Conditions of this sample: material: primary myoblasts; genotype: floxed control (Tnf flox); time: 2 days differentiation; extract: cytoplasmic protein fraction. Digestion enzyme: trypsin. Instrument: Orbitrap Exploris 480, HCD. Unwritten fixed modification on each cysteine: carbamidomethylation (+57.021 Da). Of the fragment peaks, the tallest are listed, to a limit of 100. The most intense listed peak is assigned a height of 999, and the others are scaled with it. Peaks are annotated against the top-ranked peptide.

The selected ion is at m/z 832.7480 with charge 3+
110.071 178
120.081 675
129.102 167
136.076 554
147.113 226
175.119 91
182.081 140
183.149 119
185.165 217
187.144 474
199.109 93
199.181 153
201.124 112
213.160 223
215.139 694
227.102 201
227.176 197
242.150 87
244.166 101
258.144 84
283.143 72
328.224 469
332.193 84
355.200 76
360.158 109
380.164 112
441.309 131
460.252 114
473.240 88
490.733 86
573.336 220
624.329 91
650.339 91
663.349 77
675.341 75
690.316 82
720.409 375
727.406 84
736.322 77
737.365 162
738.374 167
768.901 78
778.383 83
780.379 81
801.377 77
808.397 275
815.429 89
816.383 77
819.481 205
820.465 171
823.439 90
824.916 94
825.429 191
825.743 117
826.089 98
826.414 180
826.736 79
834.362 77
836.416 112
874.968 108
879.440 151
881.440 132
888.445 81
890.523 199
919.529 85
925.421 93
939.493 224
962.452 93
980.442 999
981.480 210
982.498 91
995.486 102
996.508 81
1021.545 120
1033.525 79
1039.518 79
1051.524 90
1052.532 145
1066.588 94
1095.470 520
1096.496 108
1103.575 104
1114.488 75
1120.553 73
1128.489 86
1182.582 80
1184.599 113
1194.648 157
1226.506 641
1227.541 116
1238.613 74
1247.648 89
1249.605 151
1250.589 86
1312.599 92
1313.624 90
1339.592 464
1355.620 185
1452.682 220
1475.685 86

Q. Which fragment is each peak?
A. y1 147.11 | y3 332.19 | y4 460.25 | y5 573.34 | y6 720.41 | y7 819.48 | y8 890.52 | y9 1021.55 | y11 1247.65 | y11(2+) 624.33 | b2 213.16 | b7 727.41 | b10 1120.55 | b13 1475.69 | y1-H2O 129.10 | y2-NH3 201.12 | y13-H2O(2+) 737.37 | a2 185.17 | parent-H2O(3+) 826.74 | internal SGI 258.14 | imm F 120.08

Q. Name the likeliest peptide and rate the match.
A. LVESGIQFMDEPEMAVFLQNAK
How sure: 99%

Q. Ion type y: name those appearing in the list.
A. y1, y3, y4, y5, y6, y7, y8, y9 and y11.

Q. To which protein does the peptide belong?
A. Tripartite motif-containing 55 (Trim55, G3X8Y1), residues 261 to 282.

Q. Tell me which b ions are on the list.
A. b2, b7, b10 and b13.

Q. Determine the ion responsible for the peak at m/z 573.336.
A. The ion y5 accounts for m/z 573.336: the last 5 residues (LQNAK), charge 1+.